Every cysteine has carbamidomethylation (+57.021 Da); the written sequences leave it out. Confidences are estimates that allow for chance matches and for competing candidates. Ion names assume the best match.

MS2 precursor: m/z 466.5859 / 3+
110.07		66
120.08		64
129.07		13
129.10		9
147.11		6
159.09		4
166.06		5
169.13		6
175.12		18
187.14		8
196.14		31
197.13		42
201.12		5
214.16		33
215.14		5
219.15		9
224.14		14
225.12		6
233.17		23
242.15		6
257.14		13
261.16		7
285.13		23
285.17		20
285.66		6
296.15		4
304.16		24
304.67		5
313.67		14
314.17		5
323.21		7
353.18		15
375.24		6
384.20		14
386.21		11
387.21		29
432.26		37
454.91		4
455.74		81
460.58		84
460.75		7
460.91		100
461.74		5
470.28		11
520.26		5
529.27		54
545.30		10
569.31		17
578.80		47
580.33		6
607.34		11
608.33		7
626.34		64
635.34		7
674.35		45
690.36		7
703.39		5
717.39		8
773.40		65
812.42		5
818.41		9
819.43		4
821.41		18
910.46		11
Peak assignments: 175.12 (y1), 375.24 (y3), 569.31 (y5), 626.34 (y6), 313.67 (y6^2+), 773.40 (y7), 387.21 (y7^2+), 910.46 (y8), 455.74 (y8^2+), 529.27 (y9^2+), 353.18 (y9^3+), 578.80 (y10^2+), 386.21 (y10^3+), 635.34 (y11^2+), 242.15 (b2), 520.26 (y9-18^2+), 224.14 (b2-18), 225.12 (b2-17), 323.21 (b3-18), 470.28 (b4-18), 607.34 (b5-18), 608.33 (b5-17), 812.42 (b7-17), 214.16 (a2), 460.58 (parent-18^3+), 460.91 (parent-17^3+), 201.12 (internal-SL), 384.20 (internal-VFH), 110.07 (Imm-H), 120.08 (Imm-F)
Top candidate: QIVFHFGHGSLR (0.99)
Formula: C65H96N20O15
Monoisotopic mass: 1396.7364 Da
Mass error: -0.4 ppm
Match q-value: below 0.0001
Measured neutral mass: 1396.736 Da
Order not shown by the fragments: H8-G9, S10-L11

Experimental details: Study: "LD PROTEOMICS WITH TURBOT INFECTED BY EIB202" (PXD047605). organism=Scophthalmus maximus. Sample details: material: liver lipid droplets; time: 48 hours post-injection; treatment: PBS injection (control). Enzyme: trypsin. MS instrument: Q Exactive HF | fragmentation: HCD.